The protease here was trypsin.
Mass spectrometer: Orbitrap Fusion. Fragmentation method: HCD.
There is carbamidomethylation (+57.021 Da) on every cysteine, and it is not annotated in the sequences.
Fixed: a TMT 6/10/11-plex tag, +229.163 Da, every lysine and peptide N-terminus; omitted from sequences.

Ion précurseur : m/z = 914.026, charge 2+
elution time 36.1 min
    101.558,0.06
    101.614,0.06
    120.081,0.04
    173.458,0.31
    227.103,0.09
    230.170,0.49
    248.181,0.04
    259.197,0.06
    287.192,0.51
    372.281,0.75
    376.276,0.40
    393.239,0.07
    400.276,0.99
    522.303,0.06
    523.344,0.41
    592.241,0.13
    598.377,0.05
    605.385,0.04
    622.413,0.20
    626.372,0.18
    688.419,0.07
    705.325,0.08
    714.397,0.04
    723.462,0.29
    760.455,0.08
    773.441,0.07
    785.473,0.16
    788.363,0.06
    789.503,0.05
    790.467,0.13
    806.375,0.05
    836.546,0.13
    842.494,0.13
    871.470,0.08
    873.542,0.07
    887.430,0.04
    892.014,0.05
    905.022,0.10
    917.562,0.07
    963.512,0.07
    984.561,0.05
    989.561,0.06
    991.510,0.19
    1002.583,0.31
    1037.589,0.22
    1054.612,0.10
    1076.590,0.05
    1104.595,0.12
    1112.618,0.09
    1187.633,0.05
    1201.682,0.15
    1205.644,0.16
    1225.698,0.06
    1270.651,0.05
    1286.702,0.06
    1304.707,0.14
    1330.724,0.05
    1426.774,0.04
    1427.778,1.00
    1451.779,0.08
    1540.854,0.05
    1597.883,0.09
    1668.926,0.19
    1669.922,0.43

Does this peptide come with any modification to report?
Yes, the peptide has dioxidation on W6.

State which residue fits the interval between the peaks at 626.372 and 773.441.
The interval measures 147.069 and matches phenylalanine (F), residue mass 147.068.

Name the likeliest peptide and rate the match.
  GIPEFW[+31.9898]LTVFK, probability 90%

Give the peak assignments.
120.081 (imm. F) | 227.103 (int(PE)) | 230.170 (intact tag) | 259.197 (a1) | 287.192 (b1) | 372.281 (a2) | 376.276 (y1) | 400.276 (b2) | 523.344 (y2) | 592.241 (int(PEFW[+31.9898])) | 598.377 (a4) | 605.385 (y3-NH3) | 622.413 (y3) | 626.372 (b4) | 705.325 (int(PEFW[+31.9898]L)) | 714.397 (y9^2) | 723.462 (y4) | 773.441 (b5) | 806.375 (int(PEFW[+31.9898]LT)) | 836.546 (y5) | 905.022 (prec-H2O^2) | 963.512 (a6) | 991.510 (b6) | 1037.589 (y6-NH3) | 1054.612 (y6) | 1104.595 (b7) | 1187.633 (b8-H2O) | 1201.682 (y7) | 1205.644 (b8) | 1286.702 (b9-H2O) | 1304.707 (b9) | 1330.724 (y8) | 1427.778 (y9) | 1451.779 (b10) | 1540.854 (y10)

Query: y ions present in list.
y1, y2, y3, y4, y5, y6, y7, y8, y9 and y10.

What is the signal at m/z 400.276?
The peak at m/z 400.276 is assigned to b2, which represents the first 2 residues (GI), charge 1+.